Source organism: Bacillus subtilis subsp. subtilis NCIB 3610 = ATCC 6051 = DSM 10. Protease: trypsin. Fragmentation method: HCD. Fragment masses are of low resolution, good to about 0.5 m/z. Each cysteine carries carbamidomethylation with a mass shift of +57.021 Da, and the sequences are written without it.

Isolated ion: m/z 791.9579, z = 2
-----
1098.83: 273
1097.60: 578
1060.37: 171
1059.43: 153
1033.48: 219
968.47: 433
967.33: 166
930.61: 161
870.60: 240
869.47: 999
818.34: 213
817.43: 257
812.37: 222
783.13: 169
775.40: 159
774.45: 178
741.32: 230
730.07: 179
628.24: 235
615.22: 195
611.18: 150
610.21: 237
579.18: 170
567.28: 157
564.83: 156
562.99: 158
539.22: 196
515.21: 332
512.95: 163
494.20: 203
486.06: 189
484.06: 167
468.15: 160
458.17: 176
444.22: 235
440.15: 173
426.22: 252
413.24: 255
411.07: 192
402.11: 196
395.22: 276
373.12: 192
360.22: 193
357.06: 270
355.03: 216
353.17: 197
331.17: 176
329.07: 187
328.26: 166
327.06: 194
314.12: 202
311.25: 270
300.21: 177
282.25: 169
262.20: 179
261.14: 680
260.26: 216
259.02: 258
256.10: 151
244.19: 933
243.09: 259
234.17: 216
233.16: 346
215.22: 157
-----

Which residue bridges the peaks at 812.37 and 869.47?
Subtraction gives 57.10, which matches the residue mass of glycine (G) (57.02).

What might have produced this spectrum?
GDALEEVGAIIALALK
Est. probability: 99%
Competing matches: n/a

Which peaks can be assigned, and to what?
331.17 [y3]; 444.22 [y4]; 515.21 [y5]; 628.24 [y6]; 741.32 [y7]; 812.37 [y8]; 869.47 [y9]; 968.47 [y10]; 1097.60 [y11]; 244.19 [b3]; 357.06 [b4]; 486.06 [b5]; 615.22 [b6]; 243.09 [y2-NH3]; 314.12 [y3-NH3]; 426.22 [y4-H2O]; 468.15 [b5-H2O]; 329.07 [a4]; 458.17 [a5]; 783.13 [p-H2O++]; 870.60 [y9 M+1]

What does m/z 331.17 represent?
The annotation at m/z 331.17 is y3, which stands for the last 3 residues (ALK), charge 1+.

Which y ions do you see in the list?
y3, y4, y5, y6, y7, y8, y9, y10 and y11.

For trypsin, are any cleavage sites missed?
No site was missed.